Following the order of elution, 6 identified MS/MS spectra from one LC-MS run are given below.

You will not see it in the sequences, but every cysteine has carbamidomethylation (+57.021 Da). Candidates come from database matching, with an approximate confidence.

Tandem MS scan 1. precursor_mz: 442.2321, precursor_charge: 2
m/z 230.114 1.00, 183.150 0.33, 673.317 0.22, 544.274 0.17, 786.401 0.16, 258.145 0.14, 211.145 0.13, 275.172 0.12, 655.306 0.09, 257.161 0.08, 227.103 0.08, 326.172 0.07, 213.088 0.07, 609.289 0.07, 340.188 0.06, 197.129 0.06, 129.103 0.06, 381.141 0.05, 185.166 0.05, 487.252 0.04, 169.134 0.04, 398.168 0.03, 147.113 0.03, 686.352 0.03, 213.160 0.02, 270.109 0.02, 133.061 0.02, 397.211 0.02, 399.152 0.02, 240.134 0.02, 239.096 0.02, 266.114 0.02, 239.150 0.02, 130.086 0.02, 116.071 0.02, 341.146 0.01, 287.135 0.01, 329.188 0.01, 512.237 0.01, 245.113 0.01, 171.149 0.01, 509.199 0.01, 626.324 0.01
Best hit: PLEGPDQK - 0.99
Observed mass: 882.450 Da | Order taken from the database: P5-D6
Labelled peaks:
- a(2), 183.15
- y(6), 673.32
- y(5), 544.27
- y(7), 786.40
- y(2)-17, 258.15
- b(2), 211.15
- y(2), 275.17
- y(6)-18, 655.31
- y(2)-18, 257.16
- internal PD, 213.09
- b(6), 609.29
- b(3), 340.19
- y(1)-18, 129.10
- y(4), 487.25
- internal GPDQ, 398.17
- y(1), 147.11
- internal GPD, 270.11
- b(4), 397.21
- internal EGPD, 399.15
- y(1)-17, 130.09
- internal PDQ, 341.15

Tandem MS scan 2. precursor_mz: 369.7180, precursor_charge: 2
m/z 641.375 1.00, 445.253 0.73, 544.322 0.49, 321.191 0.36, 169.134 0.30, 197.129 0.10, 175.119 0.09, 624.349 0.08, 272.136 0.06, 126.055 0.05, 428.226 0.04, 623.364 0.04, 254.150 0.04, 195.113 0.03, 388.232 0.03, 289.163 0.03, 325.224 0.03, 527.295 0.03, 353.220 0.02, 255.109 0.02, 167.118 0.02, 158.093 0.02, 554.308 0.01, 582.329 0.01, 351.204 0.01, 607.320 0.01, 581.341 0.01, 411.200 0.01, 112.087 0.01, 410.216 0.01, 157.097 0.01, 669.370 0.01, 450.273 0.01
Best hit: PPVGVNR - 0.99
Observed mass: 737.421 Da | Order taken from the database: none
Labelled peaks:
- y(6), 641.38
- y(4), 445.25
- y(5), 544.32
- y(6)(2+), 321.19
- internal PV-28, 169.13
- internal PV, 197.13
- y(1), 175.12
- y(6)-17, 624.35
- y(2)-17, 272.14
- y(4)-17, 428.23
- internal PVG, 254.15
- b(2), 195.11
- y(3), 388.23
- y(2), 289.16
- y(5)-17, 527.30
- internal PVGV, 353.22
- a(2), 167.12
- y(1)-17, 158.09
- b(4), 351.20
- imm. R-17, 112.09
- internal VG, 157.10
- b(5), 450.27

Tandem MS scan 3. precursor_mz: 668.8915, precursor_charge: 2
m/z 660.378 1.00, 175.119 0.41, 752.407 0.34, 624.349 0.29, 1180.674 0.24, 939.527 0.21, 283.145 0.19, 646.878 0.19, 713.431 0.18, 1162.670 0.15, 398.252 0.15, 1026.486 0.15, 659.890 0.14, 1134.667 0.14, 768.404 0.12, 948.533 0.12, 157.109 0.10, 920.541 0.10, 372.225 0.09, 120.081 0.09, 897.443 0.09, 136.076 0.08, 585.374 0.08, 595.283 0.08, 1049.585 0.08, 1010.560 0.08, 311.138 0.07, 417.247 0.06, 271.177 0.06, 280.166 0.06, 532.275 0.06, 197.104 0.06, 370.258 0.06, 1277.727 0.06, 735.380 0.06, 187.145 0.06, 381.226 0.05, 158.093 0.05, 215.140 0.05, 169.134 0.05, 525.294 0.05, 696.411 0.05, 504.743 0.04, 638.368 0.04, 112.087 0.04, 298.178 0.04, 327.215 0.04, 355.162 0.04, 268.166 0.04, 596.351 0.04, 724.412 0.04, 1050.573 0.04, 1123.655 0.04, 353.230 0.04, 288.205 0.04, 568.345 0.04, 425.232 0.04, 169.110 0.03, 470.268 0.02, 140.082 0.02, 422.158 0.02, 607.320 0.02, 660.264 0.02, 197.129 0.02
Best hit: RGLAPEQPVTLR - 0.99
Observed mass: 1335.768 Da | Order taken from the database: P5-E6
Labelled peaks:
- precursor-17(2+), 660.38
- y(1), 175.12
- b(7), 752.41
- b(6), 624.35
- y(11), 1180.67
- y(8), 939.53
- y(6), 713.43
- b(11), 1162.67
- b(4), 398.25
- precursor-18(2+), 659.89
- a(11), 1134.67
- b(9), 948.53
- y(1)-18, 157.11
- a(9), 920.54
- y(3)-17, 372.23
- y(5), 585.37
- b(10), 1049.59
- y(9), 1010.56
- y(2)-17, 271.18
- internal PVT-18, 280.17
- b(2)-17, 197.10
- a(4), 370.26
- b(7)-17, 735.38
- internal TL-28, 187.15
- b(4)-17, 381.23
- y(1)-17, 158.09
- internal TL, 215.14
- internal PV-28, 169.13
- b(10)(2+), 525.29
- y(6)-17, 696.41
- imm. R-17, 112.09
- internal PVT, 298.18
- b(3), 327.22
- internal PEQ, 355.16
- a(6), 596.35
- a(7), 724.41
- y(10), 1123.66
- y(2), 288.21
- y(5)-17, 568.35
- b(8)(2+), 425.23
- y(8)(2+), 470.27
- b(6)-17, 607.32
- internal PV, 197.13

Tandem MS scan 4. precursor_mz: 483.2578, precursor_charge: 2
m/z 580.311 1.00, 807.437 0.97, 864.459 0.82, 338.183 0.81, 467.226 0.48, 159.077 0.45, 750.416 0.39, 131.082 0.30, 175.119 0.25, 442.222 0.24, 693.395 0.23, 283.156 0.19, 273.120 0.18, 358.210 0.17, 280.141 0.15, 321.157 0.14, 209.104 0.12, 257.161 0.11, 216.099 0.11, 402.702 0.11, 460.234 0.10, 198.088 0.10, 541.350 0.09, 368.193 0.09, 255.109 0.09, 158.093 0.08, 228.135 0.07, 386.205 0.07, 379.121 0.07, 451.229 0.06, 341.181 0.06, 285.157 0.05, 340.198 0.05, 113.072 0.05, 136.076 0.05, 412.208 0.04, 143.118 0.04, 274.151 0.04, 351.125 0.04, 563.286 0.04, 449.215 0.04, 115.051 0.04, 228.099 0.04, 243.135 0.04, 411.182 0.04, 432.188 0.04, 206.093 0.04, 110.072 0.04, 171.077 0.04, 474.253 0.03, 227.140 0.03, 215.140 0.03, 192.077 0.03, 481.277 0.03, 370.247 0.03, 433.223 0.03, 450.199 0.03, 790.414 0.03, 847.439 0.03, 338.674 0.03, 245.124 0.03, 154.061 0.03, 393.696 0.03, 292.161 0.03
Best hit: TGGGLLEYR - 0.99
Observed mass: 964.501 Da | Order taken from the database: none
Labelled peaks:
- y(4), 580.31
- y(7), 807.44
- y(8), 864.46
- y(2), 338.18
- y(3), 467.23
- b(2), 159.08
- y(6), 750.42
- a(2), 131.08
- y(1), 175.12
- y(5), 693.40
- b(4), 273.12
- a(5), 358.21
- y(2)-17, 321.16
- b(3), 216.10
- b(3)-18, 198.09
- b(5)-18, 368.19
- b(4)-18, 255.11
- y(1)-17, 158.09
- internal GGL, 228.14
- b(5), 386.21
- internal GGGL, 285.16
- imm. Y, 136.08
- y(4)-17, 563.29
- y(3)-18, 449.22
- internal GG, 115.05
- internal LE, 243.14
- precursor-18(2+), 474.25
- internal LE-28, 215.14
- b(6)-18, 481.28
- y(3)-17, 450.20
- y(7)-17, 790.41
- y(8)-17, 847.44
- a(4), 245.12

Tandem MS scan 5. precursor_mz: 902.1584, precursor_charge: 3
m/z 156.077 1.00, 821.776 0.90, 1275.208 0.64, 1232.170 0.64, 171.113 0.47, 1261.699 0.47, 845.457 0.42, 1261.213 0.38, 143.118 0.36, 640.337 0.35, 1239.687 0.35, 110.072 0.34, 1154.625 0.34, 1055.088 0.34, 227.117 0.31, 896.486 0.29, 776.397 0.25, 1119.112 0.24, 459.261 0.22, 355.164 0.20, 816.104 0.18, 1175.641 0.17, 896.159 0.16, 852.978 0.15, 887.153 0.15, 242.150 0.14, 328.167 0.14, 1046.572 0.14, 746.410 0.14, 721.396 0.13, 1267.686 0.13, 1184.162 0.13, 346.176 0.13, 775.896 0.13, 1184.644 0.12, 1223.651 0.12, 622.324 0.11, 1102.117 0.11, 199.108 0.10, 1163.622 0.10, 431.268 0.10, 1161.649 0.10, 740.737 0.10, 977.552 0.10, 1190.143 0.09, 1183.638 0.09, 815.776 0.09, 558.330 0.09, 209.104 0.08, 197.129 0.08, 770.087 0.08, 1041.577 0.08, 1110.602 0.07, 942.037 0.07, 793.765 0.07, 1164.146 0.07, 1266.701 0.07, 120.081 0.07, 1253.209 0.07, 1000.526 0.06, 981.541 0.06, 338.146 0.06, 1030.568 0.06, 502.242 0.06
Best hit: GLAPEQPVTLRASLRDEKGALFQAH - 0.90
Observed mass: 2703.453 Da | Order taken from the database: G1-L2, P7-D16, E17-K18, G19-L21
Labelled peaks:
- y(1), 156.08
- y(22)(3+), 821.78
- b(24)(2+), 1275.21
- y(22)(2+), 1232.17
- b(2), 171.11
- y(23)(3+), 845.46
- a(2), 143.12
- b(23)(2+), 1239.69
- imm. H, 110.07
- y(19)(2+), 1055.09
- y(2), 227.12
- precursor-17(3+), 896.49
- y(20)(2+), 1119.11
- internal PEQ, 355.16
- b(22)(2+), 1175.64
- precursor-18(3+), 896.16
- b(16)(2+), 852.98
- b(3), 242.15
- y(19)-17(2+), 1046.57
- y(23)(2+), 1267.69
- y(22)-17(2+), 1223.65
- b(21)(2+), 1102.12
- y(21)(2+), 1183.64
- y(2)-18, 209.10
- internal PV, 197.13
- y(20)-17(2+), 1110.60
- b(24)-17(2+), 1266.70
- imm. F, 120.08
- y(9), 1000.53
- b(18)(2+), 981.54
- y(3)-17, 338.15
- y(4), 502.24

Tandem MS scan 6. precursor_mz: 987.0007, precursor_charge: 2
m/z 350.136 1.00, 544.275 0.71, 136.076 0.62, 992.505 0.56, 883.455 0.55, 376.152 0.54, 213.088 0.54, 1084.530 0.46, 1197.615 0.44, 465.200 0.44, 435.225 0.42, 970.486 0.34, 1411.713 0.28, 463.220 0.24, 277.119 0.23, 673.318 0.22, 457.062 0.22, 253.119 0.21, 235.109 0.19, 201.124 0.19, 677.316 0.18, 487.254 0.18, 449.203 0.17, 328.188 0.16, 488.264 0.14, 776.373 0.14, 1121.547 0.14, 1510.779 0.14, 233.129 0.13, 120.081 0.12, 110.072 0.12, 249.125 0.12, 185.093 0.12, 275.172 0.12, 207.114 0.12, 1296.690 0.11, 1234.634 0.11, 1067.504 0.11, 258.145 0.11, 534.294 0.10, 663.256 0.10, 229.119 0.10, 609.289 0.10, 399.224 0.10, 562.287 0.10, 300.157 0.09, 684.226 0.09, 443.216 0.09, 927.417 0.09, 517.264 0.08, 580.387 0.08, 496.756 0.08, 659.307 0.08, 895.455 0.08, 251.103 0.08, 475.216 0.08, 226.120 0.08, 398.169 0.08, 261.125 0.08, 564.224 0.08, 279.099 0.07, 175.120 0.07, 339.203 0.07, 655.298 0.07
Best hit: YADIVDVLNSPLEGPDQK - 0.99
Observed mass: 1971.987 Da | Order taken from the database: Y1-A2, P11-L12, P15-D16, Q17-K18
Labelled peaks:
- b(3), 350.14
- y(5), 544.28
- imm. Y, 136.08
- y(8), 883.46
- internal PD, 213.09
- y(10), 1084.53
- y(11), 1197.62
- a(4), 435.23
- y(9), 970.49
- y(13), 1411.71
- b(4), 463.22
- y(6), 673.32
- b(2), 235.11
- internal DI-28, 201.12
- b(6), 677.32
- y(4), 487.25
- internal DIV, 328.19
- y(14), 1510.78
- internal SP, 185.09
- y(2), 275.17
- a(2), 207.11
- y(12), 1296.69
- y(10)-17, 1067.50
- y(2)-17, 258.15
- a(5), 534.29
- internal DI, 229.12
- internal PLEGPD, 609.29
- internal ADIV, 399.22
- b(5), 562.29
- internal ADI, 300.16
- internal DIVD, 443.22
- b(6)-18, 659.31
- internal GPDQ, 398.17

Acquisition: Sample: Homo sapiens. For these spectra the fragmentation method was HCD.